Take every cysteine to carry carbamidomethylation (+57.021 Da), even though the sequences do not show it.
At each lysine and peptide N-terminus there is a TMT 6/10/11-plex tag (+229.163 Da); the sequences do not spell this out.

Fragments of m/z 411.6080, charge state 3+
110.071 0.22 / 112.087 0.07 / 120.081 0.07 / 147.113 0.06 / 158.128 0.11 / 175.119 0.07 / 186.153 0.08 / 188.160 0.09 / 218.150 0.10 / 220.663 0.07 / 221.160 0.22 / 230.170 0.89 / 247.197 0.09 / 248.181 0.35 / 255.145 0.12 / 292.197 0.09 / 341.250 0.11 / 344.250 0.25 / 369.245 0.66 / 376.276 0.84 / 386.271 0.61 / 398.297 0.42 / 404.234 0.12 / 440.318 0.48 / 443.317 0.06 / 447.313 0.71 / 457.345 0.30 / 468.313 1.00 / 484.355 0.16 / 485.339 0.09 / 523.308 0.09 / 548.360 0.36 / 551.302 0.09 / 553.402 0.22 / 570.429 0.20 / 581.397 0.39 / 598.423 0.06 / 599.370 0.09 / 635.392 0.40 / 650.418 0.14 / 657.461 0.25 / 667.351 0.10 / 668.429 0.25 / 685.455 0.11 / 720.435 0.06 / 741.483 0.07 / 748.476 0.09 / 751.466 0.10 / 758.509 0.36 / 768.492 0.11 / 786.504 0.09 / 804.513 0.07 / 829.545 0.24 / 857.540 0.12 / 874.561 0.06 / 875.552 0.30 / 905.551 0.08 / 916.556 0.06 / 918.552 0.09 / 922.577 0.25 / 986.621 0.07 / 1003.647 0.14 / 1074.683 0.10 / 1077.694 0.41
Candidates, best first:
1) RVISTAK (99%)
Mods: only the fixed ones; Molecular formula: C49[13C]8H103N13[15N]2O14; Calculated monoisotopic mass: 1231.8018 Da; Precursor error: +0.3 ppm; From protein: 2-iminobutanoate/2-iminopropanoate deaminase (RIDA, P52758); Position in protein: 7-13; Neutral mass: 1231.802 Da
What each peak is:
112.09: immonium R-NH3
230.17: intact tag
376.28: y1
386.27: b1
447.31: y2
457.35: a2
468.31: b2-NH3
485.34: b2
548.36: y3
570.43: a3
581.40: b3-NH3
598.42: b3
635.39: y4
657.46: a4
668.43: b4-NH3
685.46: b4
748.48: y5
758.51: a5
768.49: b5-H2O
786.50: b5
829.55: a6
857.54: b6

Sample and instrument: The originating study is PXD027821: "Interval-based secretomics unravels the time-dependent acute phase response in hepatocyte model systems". Origin (species): Homo sapiens. Recorded for this sample: material: secretome (cell culture supernatant). Cleavage enzyme: trypsin. Instrument for these spectra: Q Exactive.